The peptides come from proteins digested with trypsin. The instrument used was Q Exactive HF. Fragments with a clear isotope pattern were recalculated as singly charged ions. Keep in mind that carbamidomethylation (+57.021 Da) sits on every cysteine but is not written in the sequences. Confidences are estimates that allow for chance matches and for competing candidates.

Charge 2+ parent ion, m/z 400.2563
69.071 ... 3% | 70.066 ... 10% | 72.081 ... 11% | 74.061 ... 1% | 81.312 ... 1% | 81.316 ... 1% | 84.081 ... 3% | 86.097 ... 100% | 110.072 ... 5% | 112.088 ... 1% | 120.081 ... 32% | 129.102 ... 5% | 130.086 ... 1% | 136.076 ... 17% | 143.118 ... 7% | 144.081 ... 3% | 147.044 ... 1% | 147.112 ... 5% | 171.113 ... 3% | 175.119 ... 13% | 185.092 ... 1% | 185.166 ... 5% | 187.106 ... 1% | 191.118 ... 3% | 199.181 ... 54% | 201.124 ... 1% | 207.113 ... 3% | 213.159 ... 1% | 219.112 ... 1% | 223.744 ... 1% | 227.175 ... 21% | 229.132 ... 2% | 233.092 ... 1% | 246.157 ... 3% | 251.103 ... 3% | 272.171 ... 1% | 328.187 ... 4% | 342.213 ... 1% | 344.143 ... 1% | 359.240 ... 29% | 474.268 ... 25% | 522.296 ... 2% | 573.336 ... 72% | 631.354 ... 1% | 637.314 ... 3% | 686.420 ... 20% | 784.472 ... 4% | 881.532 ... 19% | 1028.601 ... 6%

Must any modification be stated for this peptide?
Modifications to report: none.

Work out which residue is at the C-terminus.
It is arginine (R).

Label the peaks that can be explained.
86.097 imm(L/I), 573.336 y5, 199.181 a2, 359.240 y3, 474.268 y4, 227.175 b2, 686.420 y6, 175.119 y1, 72.081 imm(V), 185.166 internal-LV-CO, 328.187 internal-LVD, 246.157 y2, 229.132 y2-NH3, 342.213 y3-NH3, 213.159 internal-LV, 112.088 imm(R-NH3)

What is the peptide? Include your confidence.
1) ILVDIAR (0.99)

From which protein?
T-complex protein 1 subunit eta (SMACR_06061, A0A8S8ZLD2), residues 82 to 88.